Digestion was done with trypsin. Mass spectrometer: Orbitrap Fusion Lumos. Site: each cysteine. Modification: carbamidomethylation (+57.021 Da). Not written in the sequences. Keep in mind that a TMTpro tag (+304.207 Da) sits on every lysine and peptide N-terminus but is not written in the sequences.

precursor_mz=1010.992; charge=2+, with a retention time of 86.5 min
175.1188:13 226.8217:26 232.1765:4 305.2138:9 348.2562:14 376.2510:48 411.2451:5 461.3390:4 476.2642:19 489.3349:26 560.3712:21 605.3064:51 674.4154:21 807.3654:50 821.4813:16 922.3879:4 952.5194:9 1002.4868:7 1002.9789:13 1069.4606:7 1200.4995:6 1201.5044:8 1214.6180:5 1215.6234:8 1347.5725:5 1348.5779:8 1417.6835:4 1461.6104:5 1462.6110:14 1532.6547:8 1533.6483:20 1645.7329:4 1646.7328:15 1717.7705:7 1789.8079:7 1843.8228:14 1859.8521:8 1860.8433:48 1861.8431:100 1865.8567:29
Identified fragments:
- 605.3064: y5
- 807.3654: y7
- 376.2510: b1
- 489.3349: b2
- 560.3712: b3
- 674.4154: b4
- 476.2642: y4
- 821.4813: b5
- 348.2562: a1
- 175.1188: y1
- 952.5194: b6
- 305.2138: intact tag
- 1201.5044: y10 13C
- 1348.5779: y11 13C
- 1532.6547: y13
- 1069.4606: y9
- 1002.4868: parent-NH3 2+
- 1200.4995: y10
- 1461.6104: y12
- 1214.6180: b8
- 1347.5725: y11
- 1645.7329: y14
- 461.3390: a2
- 922.3879: y8
Peptide call: ALANFMFDSDEAMVR
Probability correct: 99%
Modified residues: only the fixed ones; Monoisotopic mass: 2019.9719 Da; Matched intensity: 53%; Bonds covered: 11 of 14; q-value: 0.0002; Observed mass: 2019.969 Da; Order not shown by the fragments: S9-D10, A12-V14